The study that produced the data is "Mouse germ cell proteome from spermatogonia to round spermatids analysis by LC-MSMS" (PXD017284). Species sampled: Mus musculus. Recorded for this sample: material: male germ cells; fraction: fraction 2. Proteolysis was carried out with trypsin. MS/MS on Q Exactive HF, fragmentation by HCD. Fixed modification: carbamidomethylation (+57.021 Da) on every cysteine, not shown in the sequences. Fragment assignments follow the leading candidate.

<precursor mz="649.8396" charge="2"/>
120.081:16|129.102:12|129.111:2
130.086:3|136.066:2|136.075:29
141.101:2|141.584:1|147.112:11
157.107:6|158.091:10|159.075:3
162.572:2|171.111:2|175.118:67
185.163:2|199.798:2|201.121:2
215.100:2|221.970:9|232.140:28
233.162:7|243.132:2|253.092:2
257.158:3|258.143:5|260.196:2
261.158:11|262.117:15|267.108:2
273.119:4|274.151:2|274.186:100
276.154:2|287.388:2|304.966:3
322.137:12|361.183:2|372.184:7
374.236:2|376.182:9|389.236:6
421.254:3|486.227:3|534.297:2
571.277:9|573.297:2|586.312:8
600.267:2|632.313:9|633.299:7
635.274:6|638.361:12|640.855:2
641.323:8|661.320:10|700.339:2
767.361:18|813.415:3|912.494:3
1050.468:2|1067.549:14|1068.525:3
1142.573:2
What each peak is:
| m/z | ion |
|---|---|
| 129.11 | a1 |
| 157.11 | y1-H2O |
| 158.09 | y1-NH3 |
| 175.12 | y1 |
| 232.14 | y2 |
| 258.14 | int IGS |
| 638.36 | b6 |
| 641.32 | p-NH3(2+) |
| 661.32 | y7 |
| 1067.55 | b11 |
| 1068.53 | y11-NH3 |
| 1142.57 | y12 |
Suggested sequence: RGPLVDIGSGDGR
Probability: 0.90
Elemental formula: C53H91N19O19 | Mass error: -7.1 ppm | Cleavages seen: 4 of 12 | Organism: Mus musculus | Observed mass: 1297.665 Da